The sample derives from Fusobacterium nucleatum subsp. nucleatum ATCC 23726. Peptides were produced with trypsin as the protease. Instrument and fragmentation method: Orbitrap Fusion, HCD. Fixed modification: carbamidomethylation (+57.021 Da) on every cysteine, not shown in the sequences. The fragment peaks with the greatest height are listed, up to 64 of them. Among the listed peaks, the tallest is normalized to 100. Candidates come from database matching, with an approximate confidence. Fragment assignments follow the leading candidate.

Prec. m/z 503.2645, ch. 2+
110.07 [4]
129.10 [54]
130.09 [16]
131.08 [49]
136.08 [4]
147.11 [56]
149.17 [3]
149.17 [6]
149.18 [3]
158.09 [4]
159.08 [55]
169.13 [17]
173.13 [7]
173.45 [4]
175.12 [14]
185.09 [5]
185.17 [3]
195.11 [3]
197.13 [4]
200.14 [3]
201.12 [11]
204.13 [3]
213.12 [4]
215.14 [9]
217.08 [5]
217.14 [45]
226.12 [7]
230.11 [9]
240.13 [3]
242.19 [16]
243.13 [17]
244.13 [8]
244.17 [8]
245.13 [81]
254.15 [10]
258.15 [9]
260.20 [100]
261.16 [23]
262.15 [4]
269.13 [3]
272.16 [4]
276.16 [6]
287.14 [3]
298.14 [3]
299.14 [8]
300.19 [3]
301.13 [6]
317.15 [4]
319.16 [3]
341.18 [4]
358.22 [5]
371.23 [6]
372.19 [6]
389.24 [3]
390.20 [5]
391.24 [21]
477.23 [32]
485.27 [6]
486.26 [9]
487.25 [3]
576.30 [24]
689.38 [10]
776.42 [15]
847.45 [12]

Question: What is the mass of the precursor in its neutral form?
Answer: The m/z less the proton mass (1.00728), all multiplied by 2, is 1004.514 Da.

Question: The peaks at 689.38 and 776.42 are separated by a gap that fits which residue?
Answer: Measured gap 87.04 versus residue mass 87.03: a match to serine (S).

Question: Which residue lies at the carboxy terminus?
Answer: Lysine (K)

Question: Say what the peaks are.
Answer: 129.10 is y1-18, 130.09 is y1-17, 131.08 is a2, 147.11 is y1, 159.08 is b2, 230.11 is b3, 244.13 is y2-17, 254.15 is int(ASL-18), 261.16 is y2, 272.16 is int(ASL), 299.14 is b4-18, 300.19 is int(SLV), 317.15 is b4, 371.23 is int(ASLV), 372.19 is y3-18, 390.20 is y3, 477.23 is y4, 576.30 is y5, 689.38 is y6, 776.42 is y7, 847.45 is y8

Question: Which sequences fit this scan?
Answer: SAASLVSENK
Confidence in the match: almost certain
Competing matches: none